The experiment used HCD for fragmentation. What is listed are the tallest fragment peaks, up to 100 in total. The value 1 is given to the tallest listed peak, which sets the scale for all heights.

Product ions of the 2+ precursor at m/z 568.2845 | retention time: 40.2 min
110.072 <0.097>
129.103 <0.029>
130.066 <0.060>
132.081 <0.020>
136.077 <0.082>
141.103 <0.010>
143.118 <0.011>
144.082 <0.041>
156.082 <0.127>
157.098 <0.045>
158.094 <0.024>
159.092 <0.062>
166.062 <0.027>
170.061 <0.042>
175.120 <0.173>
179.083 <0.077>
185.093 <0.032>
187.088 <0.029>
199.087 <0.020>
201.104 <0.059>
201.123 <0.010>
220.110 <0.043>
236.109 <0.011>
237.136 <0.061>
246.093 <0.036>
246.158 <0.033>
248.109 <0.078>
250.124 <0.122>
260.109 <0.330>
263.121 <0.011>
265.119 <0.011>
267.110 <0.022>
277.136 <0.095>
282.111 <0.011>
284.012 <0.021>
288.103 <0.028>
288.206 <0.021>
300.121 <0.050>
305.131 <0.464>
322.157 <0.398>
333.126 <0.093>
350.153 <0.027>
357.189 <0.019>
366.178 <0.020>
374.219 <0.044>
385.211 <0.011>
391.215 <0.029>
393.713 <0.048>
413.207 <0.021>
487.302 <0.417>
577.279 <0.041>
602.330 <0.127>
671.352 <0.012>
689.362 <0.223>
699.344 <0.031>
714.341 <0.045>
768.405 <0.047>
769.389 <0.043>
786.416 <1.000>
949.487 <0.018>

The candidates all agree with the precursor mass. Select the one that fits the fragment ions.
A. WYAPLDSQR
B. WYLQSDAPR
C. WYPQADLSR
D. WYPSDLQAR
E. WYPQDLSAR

It's D: WYPSDLQAR.

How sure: confident, 99%
Assigned peaks: 136.077: imm. Y; 157.098: PS-CO internal; 158.094: y1-NH3; 159.092: imm. W; 175.120: y1; 185.093: PS internal; 246.158: y2; 282.111: PSD-H2O internal; 300.121: PSD internal; 322.157: a2; 350.153: b2; 357.189: y3-NH3; 374.219: y3; 393.713: y7++; 413.207: PSDL internal; 487.302: y4; 602.330: y5; 671.352: y6-H2O; 689.362: y6; 768.405: y7-H2O; 769.389: y7-NH3; 786.416: y7; 949.487: y8